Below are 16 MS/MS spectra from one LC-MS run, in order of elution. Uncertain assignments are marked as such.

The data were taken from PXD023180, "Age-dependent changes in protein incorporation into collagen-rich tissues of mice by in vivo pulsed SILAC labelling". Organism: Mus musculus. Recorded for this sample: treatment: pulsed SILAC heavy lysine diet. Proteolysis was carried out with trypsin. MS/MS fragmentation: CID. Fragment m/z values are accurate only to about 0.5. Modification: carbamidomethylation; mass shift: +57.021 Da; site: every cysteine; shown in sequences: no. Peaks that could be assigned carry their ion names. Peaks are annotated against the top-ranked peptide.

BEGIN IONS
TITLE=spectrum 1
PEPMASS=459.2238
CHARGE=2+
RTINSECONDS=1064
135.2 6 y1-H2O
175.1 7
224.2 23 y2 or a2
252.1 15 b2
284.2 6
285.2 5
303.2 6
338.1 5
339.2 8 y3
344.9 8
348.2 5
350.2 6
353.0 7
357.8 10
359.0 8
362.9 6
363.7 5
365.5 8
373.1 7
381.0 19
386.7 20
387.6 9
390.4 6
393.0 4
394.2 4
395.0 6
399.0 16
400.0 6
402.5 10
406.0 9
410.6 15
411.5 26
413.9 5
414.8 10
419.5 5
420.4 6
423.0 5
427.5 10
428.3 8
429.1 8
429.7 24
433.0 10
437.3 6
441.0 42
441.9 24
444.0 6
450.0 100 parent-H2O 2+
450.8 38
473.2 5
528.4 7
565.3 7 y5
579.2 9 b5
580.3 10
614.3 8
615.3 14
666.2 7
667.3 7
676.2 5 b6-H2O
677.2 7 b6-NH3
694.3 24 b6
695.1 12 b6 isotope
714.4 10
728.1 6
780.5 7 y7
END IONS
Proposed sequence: HNTPEDAK(+6)
Probability correct: 98%
Formula: C31[13C]6H58N12O15
Protein: Dolichyl-diphosphooligosaccharide--protein glycosyltransferase subunit STT3A (Stt3a, P46978)
Protein's organism: Mus musculus
Neutral mass: 916.433 Da
Residues whose order the peaks leave open: P4-E5, A7-K8

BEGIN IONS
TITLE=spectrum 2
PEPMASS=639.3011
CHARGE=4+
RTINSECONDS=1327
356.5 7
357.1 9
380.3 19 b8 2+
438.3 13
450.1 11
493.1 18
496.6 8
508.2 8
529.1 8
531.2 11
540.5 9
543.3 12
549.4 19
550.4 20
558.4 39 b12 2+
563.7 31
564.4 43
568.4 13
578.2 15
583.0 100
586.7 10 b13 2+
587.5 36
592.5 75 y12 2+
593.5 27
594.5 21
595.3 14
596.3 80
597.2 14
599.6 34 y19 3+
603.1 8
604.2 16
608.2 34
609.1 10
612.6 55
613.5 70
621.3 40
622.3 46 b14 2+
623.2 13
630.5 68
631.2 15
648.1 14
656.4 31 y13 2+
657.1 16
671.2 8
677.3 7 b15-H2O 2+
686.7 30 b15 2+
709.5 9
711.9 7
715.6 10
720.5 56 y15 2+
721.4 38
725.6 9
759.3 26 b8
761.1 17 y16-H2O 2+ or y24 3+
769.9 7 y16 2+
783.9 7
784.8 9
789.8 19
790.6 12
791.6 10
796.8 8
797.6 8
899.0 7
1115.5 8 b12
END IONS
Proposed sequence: GESGNKGEP(ox)GSVGAQGPP(ox)GPSGEEGKR
Probability correct: 30%
Also possible: GESGNKGEP(ox)GSVGAQGPPGP(ox)SGEEGKR, probability 10%; something else, probability 60%
The fragments leave the site open.
Neutral mass: 2553.175 Da

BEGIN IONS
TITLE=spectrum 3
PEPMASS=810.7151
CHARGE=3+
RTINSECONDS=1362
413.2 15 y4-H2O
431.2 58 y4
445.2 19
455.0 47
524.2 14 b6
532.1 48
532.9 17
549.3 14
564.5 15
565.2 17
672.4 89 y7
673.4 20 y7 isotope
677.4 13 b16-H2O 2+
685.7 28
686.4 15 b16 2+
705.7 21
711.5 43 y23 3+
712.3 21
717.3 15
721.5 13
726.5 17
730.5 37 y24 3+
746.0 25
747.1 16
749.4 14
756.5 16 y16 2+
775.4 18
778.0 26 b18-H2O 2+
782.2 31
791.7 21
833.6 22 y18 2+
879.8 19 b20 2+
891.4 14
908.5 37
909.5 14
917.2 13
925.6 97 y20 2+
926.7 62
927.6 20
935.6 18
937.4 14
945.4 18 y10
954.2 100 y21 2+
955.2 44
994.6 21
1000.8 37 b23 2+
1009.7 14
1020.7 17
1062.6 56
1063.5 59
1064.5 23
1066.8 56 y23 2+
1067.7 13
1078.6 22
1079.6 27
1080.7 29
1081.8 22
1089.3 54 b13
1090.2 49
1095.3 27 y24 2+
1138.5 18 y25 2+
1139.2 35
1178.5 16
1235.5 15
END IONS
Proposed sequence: GPSGPQGPSGPP(ox)GPKGNSGEP(ox)GAP(ox)GNK
Probability correct: 35%
Also possible: something else, probability 65%
Neutral mass: 2429.123 Da

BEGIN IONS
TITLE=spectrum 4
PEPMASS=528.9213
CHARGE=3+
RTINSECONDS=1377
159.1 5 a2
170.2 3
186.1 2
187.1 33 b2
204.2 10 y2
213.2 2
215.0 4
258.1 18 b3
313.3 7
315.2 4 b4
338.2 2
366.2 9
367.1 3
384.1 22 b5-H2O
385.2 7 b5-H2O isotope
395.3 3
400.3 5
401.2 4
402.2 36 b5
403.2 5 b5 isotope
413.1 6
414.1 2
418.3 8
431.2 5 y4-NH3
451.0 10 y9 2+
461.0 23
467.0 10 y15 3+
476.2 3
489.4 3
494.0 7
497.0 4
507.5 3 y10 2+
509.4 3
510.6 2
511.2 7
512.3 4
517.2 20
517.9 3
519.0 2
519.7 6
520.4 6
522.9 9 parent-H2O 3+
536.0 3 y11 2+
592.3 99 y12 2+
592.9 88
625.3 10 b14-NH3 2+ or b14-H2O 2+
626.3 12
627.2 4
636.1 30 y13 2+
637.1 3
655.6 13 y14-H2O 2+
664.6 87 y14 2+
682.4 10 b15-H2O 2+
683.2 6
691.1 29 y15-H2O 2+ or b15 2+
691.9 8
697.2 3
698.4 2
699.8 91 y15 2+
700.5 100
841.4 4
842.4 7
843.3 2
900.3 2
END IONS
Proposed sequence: GEAGSP(ox)GIP(ox)GPKGEDGK
Probability correct: 70%
Also possible: something else, probability 30%
Neutral mass: 1583.742 Da

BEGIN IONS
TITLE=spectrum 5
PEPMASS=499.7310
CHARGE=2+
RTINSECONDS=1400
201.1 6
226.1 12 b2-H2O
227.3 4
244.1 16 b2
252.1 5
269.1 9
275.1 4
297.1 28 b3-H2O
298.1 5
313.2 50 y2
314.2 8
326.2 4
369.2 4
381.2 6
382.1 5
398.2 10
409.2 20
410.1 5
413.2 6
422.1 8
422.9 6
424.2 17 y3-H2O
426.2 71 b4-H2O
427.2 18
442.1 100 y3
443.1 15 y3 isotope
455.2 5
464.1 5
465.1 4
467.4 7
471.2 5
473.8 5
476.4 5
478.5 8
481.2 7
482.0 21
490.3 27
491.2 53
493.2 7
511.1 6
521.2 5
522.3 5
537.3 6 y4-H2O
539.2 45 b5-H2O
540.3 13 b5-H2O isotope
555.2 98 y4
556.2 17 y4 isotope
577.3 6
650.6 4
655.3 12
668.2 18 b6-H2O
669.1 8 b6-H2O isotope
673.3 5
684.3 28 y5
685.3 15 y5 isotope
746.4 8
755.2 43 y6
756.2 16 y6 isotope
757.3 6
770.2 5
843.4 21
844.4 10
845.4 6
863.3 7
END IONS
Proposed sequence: ENAELECK(+6)
Probability correct: 99%
Formula: C33[13C]6H65N11O17S
Protein: Keratin, type I cuticular Ha3-II (Krt33b, Q61897)
Protein's organism: Mus musculus
Neutral mass: 997.447 Da
Residues whose order the peaks leave open: E1-N2, C7-K8

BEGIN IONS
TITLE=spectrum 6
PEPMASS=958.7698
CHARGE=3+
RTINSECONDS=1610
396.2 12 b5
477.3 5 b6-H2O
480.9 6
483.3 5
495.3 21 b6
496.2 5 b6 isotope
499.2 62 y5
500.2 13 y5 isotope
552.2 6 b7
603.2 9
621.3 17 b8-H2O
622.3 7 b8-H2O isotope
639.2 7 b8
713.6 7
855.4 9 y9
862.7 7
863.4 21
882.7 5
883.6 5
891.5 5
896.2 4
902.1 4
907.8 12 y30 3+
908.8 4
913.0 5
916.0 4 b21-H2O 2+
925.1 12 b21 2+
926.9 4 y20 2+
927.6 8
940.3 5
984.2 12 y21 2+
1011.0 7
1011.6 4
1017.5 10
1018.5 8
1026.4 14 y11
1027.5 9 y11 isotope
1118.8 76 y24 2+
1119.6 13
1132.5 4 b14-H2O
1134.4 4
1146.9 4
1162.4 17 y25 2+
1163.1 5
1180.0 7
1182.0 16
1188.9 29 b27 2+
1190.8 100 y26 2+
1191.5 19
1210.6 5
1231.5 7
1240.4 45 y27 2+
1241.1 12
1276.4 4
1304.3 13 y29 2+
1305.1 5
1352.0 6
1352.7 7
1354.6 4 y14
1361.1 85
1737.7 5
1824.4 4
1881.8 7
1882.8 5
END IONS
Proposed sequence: GPP(ox)GAVGSP(ox)GVNGAP(ox)GEAGRDGNPGSDGPP(ox)GR
Probability correct: 25%
Also possible: GPP(ox)GAVGSP(ox)GVNGAP(ox)GEAGRDGNP(ox)GSDGPPGR, probability 5%; GP(ox)PGAVGSP(ox)GVNGAP(ox)GEAGRDGNPGSDGPP(ox)GR, probability 5%; something else, probability 65%
The fragments leave the site open.
Neutral mass: 2873.288 Da

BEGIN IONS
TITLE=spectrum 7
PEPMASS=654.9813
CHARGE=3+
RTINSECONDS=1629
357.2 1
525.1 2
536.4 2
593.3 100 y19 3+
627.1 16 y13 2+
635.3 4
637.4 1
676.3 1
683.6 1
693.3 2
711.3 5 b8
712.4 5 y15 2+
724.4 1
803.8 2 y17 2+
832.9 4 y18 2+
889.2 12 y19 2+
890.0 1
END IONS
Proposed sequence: GEP(ox)GPSGLP(ox)GPP(ox)GERGGPGSR
Probability correct: 10%
Also possible: GEP(ox)GPSGLP(ox)GPPGERGGP(ox)GSR, probability 10%; GEP(ox)GPSGLPGPP(ox)GERGGP(ox)GSR, probability 10%; something else, probability 70%
The fragments leave the site open.
Neutral mass: 1961.922 Da

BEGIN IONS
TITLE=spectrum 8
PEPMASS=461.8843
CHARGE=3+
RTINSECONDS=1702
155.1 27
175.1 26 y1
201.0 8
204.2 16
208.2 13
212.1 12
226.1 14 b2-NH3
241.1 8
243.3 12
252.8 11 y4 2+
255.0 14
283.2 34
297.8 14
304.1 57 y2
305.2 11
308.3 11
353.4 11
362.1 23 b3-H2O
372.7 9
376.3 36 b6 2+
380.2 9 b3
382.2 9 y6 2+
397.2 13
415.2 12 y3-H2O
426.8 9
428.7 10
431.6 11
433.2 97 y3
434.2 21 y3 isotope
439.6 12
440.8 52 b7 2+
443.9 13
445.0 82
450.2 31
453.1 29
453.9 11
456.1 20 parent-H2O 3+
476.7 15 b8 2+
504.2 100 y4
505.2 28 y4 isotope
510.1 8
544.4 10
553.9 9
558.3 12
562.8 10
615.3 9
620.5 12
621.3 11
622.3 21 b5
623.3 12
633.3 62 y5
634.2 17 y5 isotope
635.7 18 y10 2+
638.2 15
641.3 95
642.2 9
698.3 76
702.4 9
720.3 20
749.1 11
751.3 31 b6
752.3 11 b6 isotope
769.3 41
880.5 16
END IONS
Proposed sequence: IQ(deam)HELEEAEER
Probability correct: 50%
Also possible: LQ(deam)HELEEAEER, probability 50%
Mass alone cannot separate the I and L versions.
Neutral mass: 1382.631 Da

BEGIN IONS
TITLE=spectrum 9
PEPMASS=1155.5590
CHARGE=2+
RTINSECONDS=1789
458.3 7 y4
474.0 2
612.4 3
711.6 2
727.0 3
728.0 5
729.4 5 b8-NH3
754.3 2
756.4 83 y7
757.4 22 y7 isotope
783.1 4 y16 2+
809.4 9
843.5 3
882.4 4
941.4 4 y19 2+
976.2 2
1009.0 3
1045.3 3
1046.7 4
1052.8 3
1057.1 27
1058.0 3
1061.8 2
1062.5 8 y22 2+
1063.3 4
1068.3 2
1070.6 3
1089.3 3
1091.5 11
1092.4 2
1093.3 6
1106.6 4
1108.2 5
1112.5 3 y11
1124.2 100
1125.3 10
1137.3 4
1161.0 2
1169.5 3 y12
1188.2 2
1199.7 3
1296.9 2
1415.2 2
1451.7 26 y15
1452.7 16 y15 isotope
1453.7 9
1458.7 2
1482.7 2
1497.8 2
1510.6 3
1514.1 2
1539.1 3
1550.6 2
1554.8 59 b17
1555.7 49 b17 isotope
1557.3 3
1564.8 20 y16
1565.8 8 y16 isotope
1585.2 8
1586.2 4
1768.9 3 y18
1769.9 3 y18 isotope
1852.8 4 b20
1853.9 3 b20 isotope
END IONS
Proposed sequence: GEAGNIGFP(ox)GPKGPSGDP(ox)GKPGER
Probability correct: 30%
Also possible: something else, probability 70%
Neutral mass: 2309.103 Da

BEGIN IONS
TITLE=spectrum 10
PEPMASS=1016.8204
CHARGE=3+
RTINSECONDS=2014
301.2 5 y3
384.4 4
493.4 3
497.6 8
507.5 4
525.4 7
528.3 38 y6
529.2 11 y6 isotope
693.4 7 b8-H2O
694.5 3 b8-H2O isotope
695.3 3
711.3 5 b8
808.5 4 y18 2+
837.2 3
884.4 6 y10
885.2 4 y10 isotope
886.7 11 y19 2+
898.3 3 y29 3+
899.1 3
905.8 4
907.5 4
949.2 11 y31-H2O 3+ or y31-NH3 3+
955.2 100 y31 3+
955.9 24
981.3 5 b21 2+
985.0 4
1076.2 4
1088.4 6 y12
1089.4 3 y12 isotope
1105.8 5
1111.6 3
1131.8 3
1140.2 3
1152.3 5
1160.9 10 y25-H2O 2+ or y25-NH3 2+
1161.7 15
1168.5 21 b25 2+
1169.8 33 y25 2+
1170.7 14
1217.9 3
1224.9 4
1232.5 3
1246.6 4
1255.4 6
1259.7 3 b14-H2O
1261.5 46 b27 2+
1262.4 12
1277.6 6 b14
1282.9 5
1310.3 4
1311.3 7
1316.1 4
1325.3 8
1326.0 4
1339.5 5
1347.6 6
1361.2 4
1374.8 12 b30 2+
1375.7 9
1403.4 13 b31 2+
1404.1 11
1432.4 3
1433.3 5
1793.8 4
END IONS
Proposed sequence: GEP(ox)GPSGLP(ox)GPP(ox)GERGGP(ox)GSRGFP(ox)GADGVAGPK
Probability correct: 30%
Also possible: something else, probability 70%
Neutral mass: 3047.439 Da

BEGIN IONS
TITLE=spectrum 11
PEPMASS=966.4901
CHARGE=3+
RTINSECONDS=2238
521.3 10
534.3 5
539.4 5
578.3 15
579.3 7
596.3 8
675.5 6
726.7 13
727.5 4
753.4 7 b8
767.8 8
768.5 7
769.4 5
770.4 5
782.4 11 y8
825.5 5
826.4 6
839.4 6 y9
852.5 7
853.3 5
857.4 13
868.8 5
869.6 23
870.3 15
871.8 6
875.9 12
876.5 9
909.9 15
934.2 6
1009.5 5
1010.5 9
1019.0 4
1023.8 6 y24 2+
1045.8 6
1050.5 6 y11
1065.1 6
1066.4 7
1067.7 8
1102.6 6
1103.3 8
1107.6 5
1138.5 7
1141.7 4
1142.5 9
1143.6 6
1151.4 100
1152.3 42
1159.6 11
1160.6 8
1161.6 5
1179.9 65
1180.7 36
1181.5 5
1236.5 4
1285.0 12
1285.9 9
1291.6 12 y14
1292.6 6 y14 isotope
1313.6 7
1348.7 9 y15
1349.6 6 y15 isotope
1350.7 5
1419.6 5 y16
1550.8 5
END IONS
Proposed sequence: GPKGENGIVGPTGSVGAAGPSGPNGPP(ox)GPVGSR
Probability correct: 30%
Also possible: something else, probability 70%
Neutral mass: 2896.448 Da

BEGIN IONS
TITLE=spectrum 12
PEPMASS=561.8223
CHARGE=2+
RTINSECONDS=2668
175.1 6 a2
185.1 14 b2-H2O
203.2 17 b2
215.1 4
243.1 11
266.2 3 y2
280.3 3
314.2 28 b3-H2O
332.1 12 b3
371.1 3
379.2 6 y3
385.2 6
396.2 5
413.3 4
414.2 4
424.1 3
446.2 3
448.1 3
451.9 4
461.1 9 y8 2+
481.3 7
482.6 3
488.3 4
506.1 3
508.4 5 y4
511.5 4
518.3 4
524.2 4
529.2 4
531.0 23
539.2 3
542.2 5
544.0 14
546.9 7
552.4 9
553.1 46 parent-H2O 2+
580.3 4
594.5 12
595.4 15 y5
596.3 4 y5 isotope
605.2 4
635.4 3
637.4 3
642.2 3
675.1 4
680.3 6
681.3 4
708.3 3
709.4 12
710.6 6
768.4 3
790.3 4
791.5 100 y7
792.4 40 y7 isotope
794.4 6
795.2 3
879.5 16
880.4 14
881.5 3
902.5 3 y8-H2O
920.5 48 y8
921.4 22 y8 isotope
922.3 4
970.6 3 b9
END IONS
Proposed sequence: TTEPVSELLK(+6)
Probability correct: 99%
Formula: C43[13C]6H85N11O18
Protein: Cathepsin D (Ctsd, P18242)
Protein's organism: Mus musculus
Neutral mass: 1121.630 Da
Residues whose order the peaks leave open: P4-V5

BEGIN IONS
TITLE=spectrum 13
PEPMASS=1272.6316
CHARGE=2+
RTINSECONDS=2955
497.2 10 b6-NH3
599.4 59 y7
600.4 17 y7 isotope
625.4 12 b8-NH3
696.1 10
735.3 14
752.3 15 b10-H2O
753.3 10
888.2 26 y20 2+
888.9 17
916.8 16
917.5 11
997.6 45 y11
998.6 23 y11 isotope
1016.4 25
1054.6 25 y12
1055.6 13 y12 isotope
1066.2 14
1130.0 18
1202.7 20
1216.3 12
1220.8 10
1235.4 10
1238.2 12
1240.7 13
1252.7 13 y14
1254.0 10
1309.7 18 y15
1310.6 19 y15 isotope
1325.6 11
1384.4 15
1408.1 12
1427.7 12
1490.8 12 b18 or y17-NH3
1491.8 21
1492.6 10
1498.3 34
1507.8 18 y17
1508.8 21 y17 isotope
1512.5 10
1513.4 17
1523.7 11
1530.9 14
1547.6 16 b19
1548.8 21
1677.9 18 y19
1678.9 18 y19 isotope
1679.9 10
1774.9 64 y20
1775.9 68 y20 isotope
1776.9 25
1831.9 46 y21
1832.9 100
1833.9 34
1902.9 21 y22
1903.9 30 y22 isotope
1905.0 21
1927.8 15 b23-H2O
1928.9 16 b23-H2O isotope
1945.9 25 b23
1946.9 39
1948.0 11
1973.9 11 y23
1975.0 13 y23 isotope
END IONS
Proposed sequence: GNDGAVGAAGPP(ox)GPTGPTGPPGFPGAVGAK
Probability correct: 35%
Also possible: something else, probability 65%
Neutral mass: 2543.249 Da

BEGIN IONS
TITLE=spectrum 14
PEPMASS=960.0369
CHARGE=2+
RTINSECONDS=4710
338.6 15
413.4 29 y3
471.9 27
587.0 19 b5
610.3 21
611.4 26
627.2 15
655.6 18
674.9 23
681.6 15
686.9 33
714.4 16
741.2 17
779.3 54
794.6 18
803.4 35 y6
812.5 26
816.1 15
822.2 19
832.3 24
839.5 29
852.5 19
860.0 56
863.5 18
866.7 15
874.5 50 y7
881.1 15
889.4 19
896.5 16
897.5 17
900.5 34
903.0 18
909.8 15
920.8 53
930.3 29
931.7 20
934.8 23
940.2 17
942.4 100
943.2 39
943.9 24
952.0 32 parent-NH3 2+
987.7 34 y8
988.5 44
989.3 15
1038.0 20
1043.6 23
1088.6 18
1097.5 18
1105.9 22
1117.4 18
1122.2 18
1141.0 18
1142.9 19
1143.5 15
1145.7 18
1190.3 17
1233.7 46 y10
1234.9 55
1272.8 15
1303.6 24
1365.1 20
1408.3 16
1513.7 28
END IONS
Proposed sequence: LEQDTVFVLANYILFK(+6)
Probability correct: 40%
Also possible: something else, probability 60%
Neutral mass: 1918.059 Da

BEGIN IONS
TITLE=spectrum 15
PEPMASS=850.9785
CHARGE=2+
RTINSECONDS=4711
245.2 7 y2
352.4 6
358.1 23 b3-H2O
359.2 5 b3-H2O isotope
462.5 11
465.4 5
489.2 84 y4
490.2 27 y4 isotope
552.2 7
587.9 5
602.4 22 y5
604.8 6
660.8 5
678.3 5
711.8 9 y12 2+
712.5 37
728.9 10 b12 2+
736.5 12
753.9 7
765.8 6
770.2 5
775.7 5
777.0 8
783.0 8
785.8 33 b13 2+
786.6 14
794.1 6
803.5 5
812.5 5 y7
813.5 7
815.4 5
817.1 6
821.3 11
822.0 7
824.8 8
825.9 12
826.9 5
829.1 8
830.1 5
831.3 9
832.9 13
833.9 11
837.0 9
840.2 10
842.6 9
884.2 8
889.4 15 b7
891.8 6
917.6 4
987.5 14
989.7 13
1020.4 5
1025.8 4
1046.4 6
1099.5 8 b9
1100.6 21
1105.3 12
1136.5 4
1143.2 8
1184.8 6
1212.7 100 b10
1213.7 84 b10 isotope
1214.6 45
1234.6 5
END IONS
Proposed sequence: DYPPLRM(ox)PIIPFLL
Probability correct: 40%
Also possible: something else, probability 60%
Neutral mass: 1699.942 Da

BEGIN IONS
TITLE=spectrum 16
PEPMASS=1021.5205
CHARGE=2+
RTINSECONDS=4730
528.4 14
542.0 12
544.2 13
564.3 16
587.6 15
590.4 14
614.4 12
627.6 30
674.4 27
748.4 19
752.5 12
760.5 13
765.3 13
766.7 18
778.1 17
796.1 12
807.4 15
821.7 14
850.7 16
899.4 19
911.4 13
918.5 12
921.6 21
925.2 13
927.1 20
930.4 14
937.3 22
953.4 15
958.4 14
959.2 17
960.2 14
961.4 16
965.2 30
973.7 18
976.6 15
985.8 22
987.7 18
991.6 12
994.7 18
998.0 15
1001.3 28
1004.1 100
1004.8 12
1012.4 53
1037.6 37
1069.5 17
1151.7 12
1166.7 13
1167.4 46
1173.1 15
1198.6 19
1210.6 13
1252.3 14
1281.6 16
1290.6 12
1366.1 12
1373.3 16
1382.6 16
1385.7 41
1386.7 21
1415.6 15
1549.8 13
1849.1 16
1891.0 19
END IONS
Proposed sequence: not identified
Neutral mass: 2041.026 Da